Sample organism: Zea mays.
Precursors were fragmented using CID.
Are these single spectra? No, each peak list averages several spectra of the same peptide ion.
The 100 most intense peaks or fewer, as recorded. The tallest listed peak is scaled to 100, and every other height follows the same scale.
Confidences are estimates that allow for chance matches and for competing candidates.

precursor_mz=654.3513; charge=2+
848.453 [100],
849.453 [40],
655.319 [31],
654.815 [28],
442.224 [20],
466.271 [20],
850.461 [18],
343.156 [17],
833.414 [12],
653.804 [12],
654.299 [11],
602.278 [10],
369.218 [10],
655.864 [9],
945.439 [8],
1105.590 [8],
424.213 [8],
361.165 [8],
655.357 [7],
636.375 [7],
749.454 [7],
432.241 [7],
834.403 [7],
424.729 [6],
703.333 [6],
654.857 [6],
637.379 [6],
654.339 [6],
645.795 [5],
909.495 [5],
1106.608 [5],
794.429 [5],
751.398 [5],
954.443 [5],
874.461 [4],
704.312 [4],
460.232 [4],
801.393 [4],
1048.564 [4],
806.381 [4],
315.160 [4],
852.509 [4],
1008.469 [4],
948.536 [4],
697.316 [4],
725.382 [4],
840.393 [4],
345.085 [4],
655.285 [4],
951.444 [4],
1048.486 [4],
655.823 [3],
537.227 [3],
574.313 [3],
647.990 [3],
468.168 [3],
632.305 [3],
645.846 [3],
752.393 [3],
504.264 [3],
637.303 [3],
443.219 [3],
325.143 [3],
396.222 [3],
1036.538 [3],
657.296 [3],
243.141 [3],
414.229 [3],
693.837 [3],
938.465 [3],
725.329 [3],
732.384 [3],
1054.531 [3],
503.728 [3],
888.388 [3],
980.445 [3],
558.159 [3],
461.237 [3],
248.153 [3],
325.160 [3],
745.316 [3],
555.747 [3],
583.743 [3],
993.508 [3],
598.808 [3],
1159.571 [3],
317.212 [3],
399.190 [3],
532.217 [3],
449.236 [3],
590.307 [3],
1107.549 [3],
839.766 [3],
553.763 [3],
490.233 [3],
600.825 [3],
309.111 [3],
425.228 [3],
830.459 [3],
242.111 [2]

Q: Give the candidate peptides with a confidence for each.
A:
* TTGTVPDGLPPPR (prob. 0.99)

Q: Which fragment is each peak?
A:
- b3-H2O, 242.111
- b4-H2O, 343.156
- b4, 361.165
- y3, 369.218
- y8^2+, 424.729
- y8^2+ isotope, 425.228
- a5, 432.241
- b5-H2O, 442.224
- y4-NH3, 449.236
- b5, 460.232
- y4, 466.271
- y6, 636.375
- y6 isotope, 637.379
- prec^2+, 654.339
- y7, 751.398
- y7 isotope, 752.393
- y8, 848.453
- y8 isotope, 849.453
- y8 2nd isotope, 850.461
- y10, 1048.564
- y11, 1105.590
- y11 isotope, 1106.608

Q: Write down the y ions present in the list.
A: y3, y4, y6, y7, y8, y10 and y11.